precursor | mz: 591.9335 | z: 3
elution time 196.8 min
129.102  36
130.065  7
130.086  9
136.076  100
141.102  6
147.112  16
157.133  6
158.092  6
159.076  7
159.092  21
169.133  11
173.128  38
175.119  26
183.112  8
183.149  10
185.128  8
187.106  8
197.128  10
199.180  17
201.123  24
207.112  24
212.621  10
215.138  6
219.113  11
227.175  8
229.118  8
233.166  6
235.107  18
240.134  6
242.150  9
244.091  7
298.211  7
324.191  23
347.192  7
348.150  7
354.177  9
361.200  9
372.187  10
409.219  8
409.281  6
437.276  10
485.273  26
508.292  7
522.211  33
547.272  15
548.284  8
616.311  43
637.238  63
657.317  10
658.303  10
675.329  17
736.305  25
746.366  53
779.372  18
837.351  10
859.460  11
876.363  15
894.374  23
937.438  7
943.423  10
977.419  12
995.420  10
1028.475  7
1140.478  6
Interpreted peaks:
136.076  imm(Y)
158.092  y1-NH3
159.076  internal TG
159.092  imm(W)
173.128  internal TV-CO
175.119  y1
183.112  internal TV-H2O
201.123  internal TV
229.118  internal DI
240.134  b3-NH3
244.091  internal GAD
354.177  b4-H2O
361.200  y2
372.187  b4
485.273  b5
522.211  y3
616.311  b6
637.238  y4
736.305  y5
779.372  b7
837.351  y6
876.363  y7-H2O
894.374  y7
937.438  b9
977.419  y8-H2O
995.420  y8
1140.478  y9-H2O
Best match: KGADIMYTGTVDC(cm)WR
Est. probability: 99%
Close rivals: nothing close
Mods: carboxymethylation on C13; Molecular formula: C76H116N20O25S2; Intensity explained: 56%; Backbone bonds with an ion: 11 of 14; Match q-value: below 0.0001; Order taken from the database: K1-D4

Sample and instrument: The study covers Callithrix jacchus and Mus musculus. The digestion used trypsin. Mass spectrometer Q Exactive HF-X, fragmentation HCD.